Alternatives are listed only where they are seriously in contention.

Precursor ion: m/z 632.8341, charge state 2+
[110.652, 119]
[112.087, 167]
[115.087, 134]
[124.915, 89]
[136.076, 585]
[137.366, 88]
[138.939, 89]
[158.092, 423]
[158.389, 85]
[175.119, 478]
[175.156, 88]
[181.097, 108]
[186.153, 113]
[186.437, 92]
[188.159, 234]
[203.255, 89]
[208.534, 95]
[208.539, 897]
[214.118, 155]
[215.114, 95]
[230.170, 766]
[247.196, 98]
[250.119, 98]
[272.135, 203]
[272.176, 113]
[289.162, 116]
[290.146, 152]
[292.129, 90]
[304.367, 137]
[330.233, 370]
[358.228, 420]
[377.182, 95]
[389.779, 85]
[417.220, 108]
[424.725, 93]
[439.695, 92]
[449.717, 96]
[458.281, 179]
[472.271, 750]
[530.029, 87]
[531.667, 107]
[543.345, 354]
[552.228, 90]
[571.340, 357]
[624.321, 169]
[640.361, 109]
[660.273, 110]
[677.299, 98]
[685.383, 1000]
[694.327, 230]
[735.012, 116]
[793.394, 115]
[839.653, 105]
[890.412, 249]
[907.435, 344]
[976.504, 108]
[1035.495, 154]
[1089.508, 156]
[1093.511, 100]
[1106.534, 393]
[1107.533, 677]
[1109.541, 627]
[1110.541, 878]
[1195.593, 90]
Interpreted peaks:
mz,ion
175.119,y1
289.162,y3
417.220,y4
694.327,y6
793.394,y7
907.435,y8
358.228,b1
472.271,b2
571.340,b3
685.383,b4
976.504,b6
158.092,y1-NH3
215.114,y2-NH3
272.135,y3-NH3
677.299,y6-NH3
890.412,y8-NH3
330.233,a1
543.345,a3
624.321,p-NH3++
214.118,NV internal
292.129,YQ internal
377.182,VNY internal
112.087,immonium R-NH3
136.076,immonium Y
230.170,intact tag
Proposed sequence: (+229.16)-QNVNYQGGR, confident
PTMs: a TMT 6/10/11-plex tag on the N-terminus
Formula: C50[13C]4H86N17[15N]O17
Species: Homo sapiens

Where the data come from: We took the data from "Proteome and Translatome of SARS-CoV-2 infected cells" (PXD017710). Sample species: Homo sapiens. Experimental condition: run type: fraction series; material: cells; fraction: 2. Digestion: trypsin. MS instrument: Q Exactive HF | fragmentation: HCD.